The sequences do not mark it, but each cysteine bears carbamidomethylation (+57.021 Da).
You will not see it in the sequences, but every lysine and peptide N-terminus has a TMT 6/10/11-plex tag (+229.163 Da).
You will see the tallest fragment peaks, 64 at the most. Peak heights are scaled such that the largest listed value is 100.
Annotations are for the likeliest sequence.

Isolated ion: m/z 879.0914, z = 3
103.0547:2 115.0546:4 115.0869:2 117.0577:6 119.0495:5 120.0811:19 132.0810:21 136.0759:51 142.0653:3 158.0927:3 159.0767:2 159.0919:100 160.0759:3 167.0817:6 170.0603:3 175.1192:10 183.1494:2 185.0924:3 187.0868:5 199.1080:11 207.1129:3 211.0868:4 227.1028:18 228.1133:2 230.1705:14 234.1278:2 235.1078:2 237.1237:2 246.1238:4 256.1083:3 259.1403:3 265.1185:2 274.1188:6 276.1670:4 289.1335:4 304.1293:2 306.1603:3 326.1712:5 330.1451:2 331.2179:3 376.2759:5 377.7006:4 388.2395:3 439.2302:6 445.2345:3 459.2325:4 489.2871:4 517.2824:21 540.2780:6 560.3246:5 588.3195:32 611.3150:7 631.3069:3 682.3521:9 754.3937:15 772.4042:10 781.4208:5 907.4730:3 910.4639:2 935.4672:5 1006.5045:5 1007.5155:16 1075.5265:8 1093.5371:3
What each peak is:
y1 175.1192
y2 276.1670
y3 439.2302
y4 540.2780
y5 611.3150
y5(2+) 306.1603
y6 682.3521
y7 781.4208
y8 910.4639
y9 1007.5155
b1 331.2179
b2 388.2395
b3 517.2824
b4 588.3195
b6 772.4042
b7 935.4672
b8 1006.5045
b9 1093.5371
y1-17 158.0927
y2-17 259.1403
b6-18 754.3937
b9-18 1075.5265
a3 489.2871
a4 560.3246
a7 907.4730
int AS 159.0767
int PS-18 167.0817
int PS 185.0924
int PE-28 199.1080
int YA-28 207.1129
int PE 227.1028
int YA 235.1078
int TY-28 237.1237
int SW-28 246.1238
int SW-18 256.1083
int TY 265.1185
int SW 274.1188
int PEV 326.1712
imm F 120.0811
imm Y 136.0759
imm W 159.0919
intact tag 230.1705
Sequence: TGEAPSYASWFSDPEVAATYTR
Chance of being right: 99%
Mods: only the fixed ones
Molecular formula: C116[13C]4H172N27[15N]O39
Monoisotopic mass: 2634.2441 Da
Precursor error: +3.1 ppm
Observed mass: 2634.252 Da
Stretches of unproven order: P5-S6, W10-D13

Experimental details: The material is from Emiliania huxleyi. Proteolysis: trypsin. Data were collected with HCD fragmentation on Q Exactive HF.